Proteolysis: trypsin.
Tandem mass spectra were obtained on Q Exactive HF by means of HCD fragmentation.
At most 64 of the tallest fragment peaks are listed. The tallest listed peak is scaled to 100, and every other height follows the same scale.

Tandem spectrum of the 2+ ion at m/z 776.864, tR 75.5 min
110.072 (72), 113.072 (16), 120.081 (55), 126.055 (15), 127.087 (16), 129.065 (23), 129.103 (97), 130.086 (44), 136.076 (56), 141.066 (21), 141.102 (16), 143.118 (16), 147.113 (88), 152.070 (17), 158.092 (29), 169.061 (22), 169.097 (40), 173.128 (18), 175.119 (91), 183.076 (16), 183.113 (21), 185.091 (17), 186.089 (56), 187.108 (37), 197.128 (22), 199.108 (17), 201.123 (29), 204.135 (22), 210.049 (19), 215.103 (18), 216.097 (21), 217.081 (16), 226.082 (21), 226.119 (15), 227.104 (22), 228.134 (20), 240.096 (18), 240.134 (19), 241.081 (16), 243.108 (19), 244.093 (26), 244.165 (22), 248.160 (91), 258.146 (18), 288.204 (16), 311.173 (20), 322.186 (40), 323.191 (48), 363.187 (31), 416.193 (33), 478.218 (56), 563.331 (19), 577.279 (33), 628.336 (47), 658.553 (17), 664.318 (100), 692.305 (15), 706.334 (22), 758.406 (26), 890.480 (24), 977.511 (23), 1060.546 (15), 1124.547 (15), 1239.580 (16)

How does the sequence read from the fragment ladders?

From precursor m/z 776.864 and charge 2+, the neutral mass comes to 1551.713 Da.

y ladder from the C-terminus, baseline water + proton = 19.018:
y1 147.113: +128.095 = K
y2 248.160: +101.047 = T
y3 363.187: +115.027 = D
y4 478.218: +115.031 = D
y5 577.279: +99.061 = V
y6 664.318: +87.039 = S
y8 890.480: +226.162 = maybe L/I + L/I
y9 977.511: +87.031 = S
y10 1124.547: +147.036 = M(+15.99)
y11 1239.580: +115.033 = D
Taking the last y ion from MH+ leaves 313.14 = residues not identified by this step

These steps get as far as <gap 313.14>DM[Oxidation]S<gap 226.162>SVDDTK, leaving the gaps open.

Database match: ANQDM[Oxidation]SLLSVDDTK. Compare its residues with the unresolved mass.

The gap of 313.14 is ANQ, calculated 313.139.
The gap of 226.162 is LL, calculated 226.168.
Whole peptide: calculated 1551.709 Da, measured 1551.713.

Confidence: 0.99
Labelled peaks: 129.103: y1-H2O | 130.086: y1-NH3 | 147.113: y1 | 158.092: a2 | 169.061: b2-NH3 | 186.089: b2 | 248.160: y2 | 363.187: y3 | 478.218: y4 | 577.279: y5 | 664.318: y6 | 890.480: y8 | 977.511: y9 | 1060.546: y10-CH4SO | 1124.547: y10 | 1239.580: y11